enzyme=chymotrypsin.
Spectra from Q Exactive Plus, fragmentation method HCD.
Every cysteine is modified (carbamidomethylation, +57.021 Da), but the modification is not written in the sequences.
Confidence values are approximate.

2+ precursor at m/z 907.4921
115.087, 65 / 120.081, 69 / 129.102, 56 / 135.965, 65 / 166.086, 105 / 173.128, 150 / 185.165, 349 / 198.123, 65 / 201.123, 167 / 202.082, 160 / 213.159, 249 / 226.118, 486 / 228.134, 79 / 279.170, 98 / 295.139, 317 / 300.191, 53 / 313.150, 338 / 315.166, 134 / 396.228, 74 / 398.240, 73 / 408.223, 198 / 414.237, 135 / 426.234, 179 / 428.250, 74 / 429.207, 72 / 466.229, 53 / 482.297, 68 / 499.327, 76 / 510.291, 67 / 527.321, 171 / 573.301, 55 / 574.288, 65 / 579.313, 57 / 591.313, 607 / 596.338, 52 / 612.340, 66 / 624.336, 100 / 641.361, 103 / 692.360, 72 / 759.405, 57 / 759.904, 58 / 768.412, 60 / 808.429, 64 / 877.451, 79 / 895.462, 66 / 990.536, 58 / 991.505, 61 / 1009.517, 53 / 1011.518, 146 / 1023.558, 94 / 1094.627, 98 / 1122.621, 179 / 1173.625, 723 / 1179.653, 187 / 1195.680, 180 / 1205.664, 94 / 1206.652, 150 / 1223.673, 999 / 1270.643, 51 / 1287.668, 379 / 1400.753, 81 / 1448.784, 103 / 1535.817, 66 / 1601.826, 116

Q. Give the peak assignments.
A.
* 120.081 = Imm-F
* 166.086 = y1
* 173.128 = int VT-CO
* 185.165 = a2
* 198.123 = int PQ-CO
* 201.123 = int VT
* 202.082 = int SN
* 213.159 = b2
* 226.118 = int PQ
* 228.134 = int NL
* 279.170 = y2
* 295.139 = int PQS-H2O
* 300.191 = b3
* 313.150 = int PQS
* 315.166 = int SNL
* 396.228 = b4-H2O
* 414.237 = b4
* 426.234 = int VTPQ
* 429.207 = int SNLN
* 499.327 = a5
* 510.291 = b5-NH3
* 527.321 = b5
* 573.301 = y5-H2O
* 574.288 = y5-NH3
* 591.313 = y5
* 612.340 = b11^2
* 624.336 = b6-NH3
* 641.361 = b6
* 692.360 = y6
* 759.405 = b14-H2O^2
* 759.904 = b14-NH3^2
* 768.412 = b14^2
* 1023.558 = b9
* 1094.627 = a10
* 1122.621 = b10
* 1173.625 = y10
* 1195.680 = a11
* 1205.664 = b11-H2O
* 1206.652 = b11-NH3
* 1223.673 = b11
* 1270.643 = y11-NH3
* 1287.668 = y11
* 1400.753 = y12
* 1448.784 = b13
* 1535.817 = b14
* 1601.826 = y14

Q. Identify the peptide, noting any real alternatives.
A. LVSNLNPERVTPQSLF
P(correct): 0.99